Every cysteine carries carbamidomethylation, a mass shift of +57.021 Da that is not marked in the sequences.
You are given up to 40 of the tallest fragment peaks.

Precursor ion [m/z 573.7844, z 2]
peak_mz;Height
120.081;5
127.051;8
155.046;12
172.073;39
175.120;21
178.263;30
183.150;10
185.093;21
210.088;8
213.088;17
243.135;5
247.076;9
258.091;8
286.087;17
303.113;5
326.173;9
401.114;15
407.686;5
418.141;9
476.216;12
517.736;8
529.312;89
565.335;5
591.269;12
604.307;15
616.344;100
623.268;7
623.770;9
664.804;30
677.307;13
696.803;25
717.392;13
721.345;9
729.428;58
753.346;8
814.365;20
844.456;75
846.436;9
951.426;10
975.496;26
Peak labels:
175.120,y(1)
529.312,y(5)
616.344,y(6)
729.428,y(7)
844.456,y(8)
975.496,y(9)
172.073,b(2)
303.113,b(3)
418.141,b(4)
155.046,b(2)-NH3
286.087,b(3)-NH3
401.114,b(4)-NH3
185.093,int(SP)
247.076,int(MD)
Suggested sequence: GNMDLSPSGIR - high, 99%
Mods: none | Theoretical neutral mass: 1145.5499 Da | Precursor mass error: +3.8 ppm | Explained intensity: 61% | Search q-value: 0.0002 | Neutral mass: 1145.554 Da | Order not fixed by the main ion series: G1-N2, P7-I10
Apparently also in the isolation window: DPIFFM[Oxidation]HHCNIDR, 3+, precursor 573.26. Ions: b(2) 213.088, b(3) 326.173, y(5) 677.307, y(6) 814.365, y(7) 951.426

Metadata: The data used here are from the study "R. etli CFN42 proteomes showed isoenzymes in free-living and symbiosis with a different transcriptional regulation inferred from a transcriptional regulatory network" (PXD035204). The sample comes from Rhizobium etli CFN 42. The sample: strain: CFN42; material: bacteroids from root nodules; setting: symbiosis with Phaseolus vulgaris; time: 18 days post-inoculation. Digested with trypsin. These are HCD spectra acquired on LTQ.